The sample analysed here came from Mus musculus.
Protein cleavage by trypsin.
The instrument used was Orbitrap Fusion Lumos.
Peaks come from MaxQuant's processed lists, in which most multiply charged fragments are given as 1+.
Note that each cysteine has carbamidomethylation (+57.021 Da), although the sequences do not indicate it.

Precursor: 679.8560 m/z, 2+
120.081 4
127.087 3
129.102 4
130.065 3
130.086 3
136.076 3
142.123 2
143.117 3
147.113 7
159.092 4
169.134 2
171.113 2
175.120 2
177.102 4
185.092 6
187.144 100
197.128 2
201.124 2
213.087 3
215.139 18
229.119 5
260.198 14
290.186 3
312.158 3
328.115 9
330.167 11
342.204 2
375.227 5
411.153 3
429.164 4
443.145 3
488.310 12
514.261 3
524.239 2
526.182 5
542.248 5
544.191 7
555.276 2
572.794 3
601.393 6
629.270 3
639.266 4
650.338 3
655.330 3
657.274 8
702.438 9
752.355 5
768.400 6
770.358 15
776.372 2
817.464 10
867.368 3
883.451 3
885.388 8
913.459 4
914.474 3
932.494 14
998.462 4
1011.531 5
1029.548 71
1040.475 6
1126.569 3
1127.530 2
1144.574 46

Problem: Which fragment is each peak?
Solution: 147.113 (y1 +K), 260.198 (y2 +L), 375.227 (y3 +D), 488.310 (y4 +L), 601.393 (y5 +I), 702.438 (y6 +T), 817.464 (y7 +D), 932.494 (y8 +D), 1029.548 (y9 +P), 1144.574 (y10 +D), 572.794 (y10²⁺), 215.139 (b2 +TI), 330.167 (b3 +D), 542.248 (b5 +PD), 657.274 (b6 +D), 129.102 (y1-H2O), 130.086 (y1-NH3), 1011.531 (y9-H2O), 1126.569 (y10-H2O), 197.128 (b2-H2O), 312.158 (b3-H2O), 524.239 (b5-H2O), 639.266 (b6-H2O), 187.144 (a2), 185.092 (DP-CO internal), 201.124 (ID-CO internal), 213.087 (DP internal), 229.119 (ID internal), 328.115 (DPD internal), 342.204 (ILD internal), 429.164 (PDDT internal), 443.145 (DPDD internal), 655.330 (PDDTIL internal)

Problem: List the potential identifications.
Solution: TIDPDDTILDLK
Confidence: 99%

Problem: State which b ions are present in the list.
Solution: b2, b3, b5 and b6.

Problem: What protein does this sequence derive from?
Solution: 2'-5'-oligoadenylate synthase-like protein 2 (Oasl2, Q9Z2F2), residues 450 to 461.

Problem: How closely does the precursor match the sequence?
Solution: Using the theoretical m/z of 679.8561, one obtains an error of -0.2 ppm.

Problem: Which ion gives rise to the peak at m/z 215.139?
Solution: Ion b2 is the peak at m/z 215.139: the first 2 residues (TI), charge 1+.